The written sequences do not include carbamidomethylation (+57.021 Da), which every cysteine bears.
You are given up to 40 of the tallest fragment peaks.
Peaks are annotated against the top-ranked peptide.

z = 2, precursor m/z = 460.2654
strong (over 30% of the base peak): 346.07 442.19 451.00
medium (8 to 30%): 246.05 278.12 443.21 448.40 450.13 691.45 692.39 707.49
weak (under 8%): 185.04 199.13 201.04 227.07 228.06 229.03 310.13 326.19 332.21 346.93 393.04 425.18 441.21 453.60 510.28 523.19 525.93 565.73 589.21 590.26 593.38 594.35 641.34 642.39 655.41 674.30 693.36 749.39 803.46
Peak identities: y1 at 185.04 | a2 at 201.04 | b3 at 326.19 | y6²⁺ at 346.07 | parent-H2O²⁺ at 451.00 | b5 at 510.28 | y4 at 523.19 | y6-NH3 at 674.30 | y6 at 691.45 | a7 at 707.49
Proposed peptides:
  DLPAIQPR(+10): near certain
PTMs: a heavy SILAC label on R8; Chemical formula: C34[13C]6H68N8[15N]4O12; Error: +0.0 ppm; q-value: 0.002

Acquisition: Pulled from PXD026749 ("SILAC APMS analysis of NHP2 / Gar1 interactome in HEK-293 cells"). Sample organism: Homo sapiens. Experimental condition: strain: HEK293 Flp-In T-REx; material: GFP-Trap immunoprecipitate from whole-cell extract; treatment: doxycycline induction of GFP-tagged bait; time: 3 h induction; extract: SDS-PAGE gel slices, in-gel trypsin digest; mixed silac conditions: parental control cells (light), GFP-NHP2 (medium), GFP-GAR1 (heavy). Peptides were generated by digestion with trypsin. Recorded on LTQ Orbitrap Elite. Fragments were measured at unit resolution, so match them within 0.5 m/z.